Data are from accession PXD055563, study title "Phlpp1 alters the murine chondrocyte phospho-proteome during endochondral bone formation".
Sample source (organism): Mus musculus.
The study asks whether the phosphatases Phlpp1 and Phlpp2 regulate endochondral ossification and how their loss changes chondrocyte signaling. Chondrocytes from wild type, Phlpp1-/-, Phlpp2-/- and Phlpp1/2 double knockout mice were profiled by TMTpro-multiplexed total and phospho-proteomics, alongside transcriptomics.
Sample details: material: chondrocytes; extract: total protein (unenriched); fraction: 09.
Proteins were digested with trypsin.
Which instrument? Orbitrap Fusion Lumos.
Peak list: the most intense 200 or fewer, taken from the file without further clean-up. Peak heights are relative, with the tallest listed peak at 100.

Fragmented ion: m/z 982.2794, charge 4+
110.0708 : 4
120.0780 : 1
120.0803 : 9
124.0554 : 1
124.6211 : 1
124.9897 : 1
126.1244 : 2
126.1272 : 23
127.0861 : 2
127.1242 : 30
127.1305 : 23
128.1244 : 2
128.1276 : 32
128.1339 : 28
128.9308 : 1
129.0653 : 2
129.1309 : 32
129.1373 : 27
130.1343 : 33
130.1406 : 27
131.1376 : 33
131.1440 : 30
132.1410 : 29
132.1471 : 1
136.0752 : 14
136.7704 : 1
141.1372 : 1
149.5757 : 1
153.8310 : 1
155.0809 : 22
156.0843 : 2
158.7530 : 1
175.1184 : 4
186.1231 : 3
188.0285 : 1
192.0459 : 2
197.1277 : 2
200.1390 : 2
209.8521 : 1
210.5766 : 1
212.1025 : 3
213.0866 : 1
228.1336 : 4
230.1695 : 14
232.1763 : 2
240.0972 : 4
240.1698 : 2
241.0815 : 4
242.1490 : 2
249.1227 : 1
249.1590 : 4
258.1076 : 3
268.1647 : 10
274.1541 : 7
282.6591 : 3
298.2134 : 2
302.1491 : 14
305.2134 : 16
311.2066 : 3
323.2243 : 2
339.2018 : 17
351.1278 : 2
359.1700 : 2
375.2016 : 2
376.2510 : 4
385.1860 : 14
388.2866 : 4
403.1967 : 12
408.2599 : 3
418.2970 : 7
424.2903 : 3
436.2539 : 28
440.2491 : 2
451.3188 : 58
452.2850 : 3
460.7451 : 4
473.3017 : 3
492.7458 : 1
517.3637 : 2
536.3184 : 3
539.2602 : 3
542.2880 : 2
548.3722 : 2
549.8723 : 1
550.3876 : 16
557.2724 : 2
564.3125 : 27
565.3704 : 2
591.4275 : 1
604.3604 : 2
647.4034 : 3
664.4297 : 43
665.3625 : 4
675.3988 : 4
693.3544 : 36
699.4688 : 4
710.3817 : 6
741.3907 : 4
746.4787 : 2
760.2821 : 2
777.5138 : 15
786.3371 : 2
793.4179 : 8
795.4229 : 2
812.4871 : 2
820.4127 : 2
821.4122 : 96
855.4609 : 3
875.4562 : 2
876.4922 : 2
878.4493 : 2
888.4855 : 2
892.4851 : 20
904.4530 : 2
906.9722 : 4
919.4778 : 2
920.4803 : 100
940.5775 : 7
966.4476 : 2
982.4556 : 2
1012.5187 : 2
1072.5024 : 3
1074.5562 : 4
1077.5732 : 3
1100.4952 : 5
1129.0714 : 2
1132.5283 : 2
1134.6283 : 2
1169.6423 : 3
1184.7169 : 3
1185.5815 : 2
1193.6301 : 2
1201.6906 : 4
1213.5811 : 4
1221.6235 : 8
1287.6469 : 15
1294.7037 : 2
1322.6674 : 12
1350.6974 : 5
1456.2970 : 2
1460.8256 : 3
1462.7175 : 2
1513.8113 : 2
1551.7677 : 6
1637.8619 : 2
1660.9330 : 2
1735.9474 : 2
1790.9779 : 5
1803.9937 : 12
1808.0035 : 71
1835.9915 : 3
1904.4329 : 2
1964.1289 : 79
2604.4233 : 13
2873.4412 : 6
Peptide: (+304.21)-MQEQVPGFTPGLAILQVGDRDDSNLYINVK(+304.21) [very high]
Mods: a TMTpro tag on the N-terminus and a TMTpro tag on K30; Chemical formula: C162[13C]14H283N41[15N]4O53S; Error: -0.5 ppm; Matched intensity: 70%; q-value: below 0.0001; Precursor neutral mass: 3925.088 Da
Peak annotations: 920.48 [b5]; 821.41 [b4]; 451.32 [y1]; 664.43 [y3]; 693.35 [b3]; 130.13 [tag reporter]; 131.14 [tag reporter]; 128.13 [tag reporter]; 129.13 [tag reporter]; 131.14 [tag reporter]; 127.12 [tag reporter]; 132.14 [tag reporter]; 128.13 [tag reporter]; 436.25 [b1]; 129.14 [tag reporter]; 130.14 [tag reporter]; 564.31 [b2]; 127.13 [tag reporter]; 126.13 [tag reporter]; 155.08 [int PG]; 892.49 [a5]; 339.20 [int PGLA]; 305.21 [whole tag]; 550.39 [y2]; 777.51 [y4]; 136.08 [imm. Y]; 302.15 [int PGF]; 2604.42 [y21]; 1322.67 [b9]; 403.20 [int PGFT]; 268.16 [int PGL]; 120.08 [imm. F]; 1221.62 [b8]; 793.42 [a4]; 940.58 [y5]; 2873.44 [b24]; 228.13 [int QV]; 665.36 [a3]; 1074.56 [b7]; 240.10 [int QE-H2O]; 906.97 [y13(2+)]; 408.26 [a1]; 452.29 [int PGLAI]; 536.32 [a2]; 258.11 [int QE]; 647.40 [y3-NH3]; 128.12 [tag reporter]; 197.13 [int VP]; 565.37 [int PGLAIL]; 242.15 [int LQ]; 1193.63 [a8]; 156.08 [int PG 13C]; 126.12 [tag reporter]; 127.09 [int PG-CO]; 557.27 [int PGFTPG]; 200.14 [int QV-CO]; 298.21 [int LAI]; 249.12 [int FT]; 132.15 [tag reporter]